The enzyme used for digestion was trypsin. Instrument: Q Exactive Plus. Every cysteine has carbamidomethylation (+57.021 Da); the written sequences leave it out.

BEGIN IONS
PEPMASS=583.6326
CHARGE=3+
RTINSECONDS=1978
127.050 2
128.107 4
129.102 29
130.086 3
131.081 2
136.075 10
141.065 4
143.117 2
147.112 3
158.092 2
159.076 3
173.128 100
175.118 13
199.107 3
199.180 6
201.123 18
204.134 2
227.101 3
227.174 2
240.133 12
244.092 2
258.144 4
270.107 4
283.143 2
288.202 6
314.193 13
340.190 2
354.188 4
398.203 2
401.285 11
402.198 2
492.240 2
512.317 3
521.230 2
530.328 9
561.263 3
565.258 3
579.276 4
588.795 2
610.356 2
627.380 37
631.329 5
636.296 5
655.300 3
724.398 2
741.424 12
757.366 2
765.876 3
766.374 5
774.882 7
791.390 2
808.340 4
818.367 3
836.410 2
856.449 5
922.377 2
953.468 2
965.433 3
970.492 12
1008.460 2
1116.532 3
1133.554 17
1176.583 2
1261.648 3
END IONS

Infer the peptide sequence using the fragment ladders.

A precursor at m/z 583.6326 with charge 3+ means a neutral mass of 1747.876 Da.

y fragments, read from the C-terminus, starting with one water and one proton (19.018):
y1 175.118: +156.100 = R
y2 288.202: +113.084 = L/I
y3 401.285: +113.083 = L/I
y4 530.328: +129.043 = E
y5 627.380: +97.052 = P
y6 741.424: +114.044 = N
y7 856.449: +115.025 = D
y8 970.492: +114.043 = N
y9 1133.554: +163.062 = Y
y10 1261.648: +128.094 = K
The last y ion falls 487.24 short of MH+, which corresponds to an unread stretch

b series | from N-terminus | start H+ (1.007):
b2 201.123: +200.116 = tentatively L/I + S, or T + V, order unknown
b3 258.144: +57.021 = G
b(n) 1008.460: +750.316 = an unread stretch

Across the two ladders, b 258.144 to the complement of y 1261.648: 230.10 = tentatively E + T, or M + V, order unknown

The steps fix [200.116 Da]G[230.10 Da]KYNDNPELLR, where a mass stands for residues that they leave open. L is written for L/I.

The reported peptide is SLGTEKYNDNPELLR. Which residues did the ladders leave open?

- SL: calculated 200.116, observed 200.116
- TE: calculated 230.090, observed 230.10
Its calculated mass is 1747.874 Da, and the precursor gives 1747.876.

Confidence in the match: firm
Explained peaks: 175.12 y(1) +R | 288.20 y(2) +L | 401.29 y(3) +L | 530.33 y(4) +E | 627.38 y(5) +P | 314.19 y(5)(2+) | 741.42 y(6) +N | 856.45 y(7) +D | 970.49 y(8) +N | 1133.55 y(9) +Y | 1261.65 y(10) +K | 631.33 y(10)(2+) | 774.88 y(13)(2+) +GTE | 201.12 b(2) +SL | 258.14 b(3) +G | 1008.46 b(9) | 158.09 y(1)-NH3 | 512.32 y(4)-H2O | 610.36 y(5)-NH3 | 724.40 y(6)-NH3 | 953.47 y(8)-NH3 | 1116.53 y(9)-NH3 | 765.88 y(13)-H2O(2+) | 766.37 y(13)-NH3(2+) | 240.13 b(3)-H2O | 173.13 a(2) | 131.08 GT-CO internal | 141.07 GT-H2O internal | 159.08 GT internal | 199.11 PE-CO internal | 199.18 LL-CO internal | 227.10 PE internal | 227.17 LL internal | 521.23 KYND internal | 136.08 Imm-Y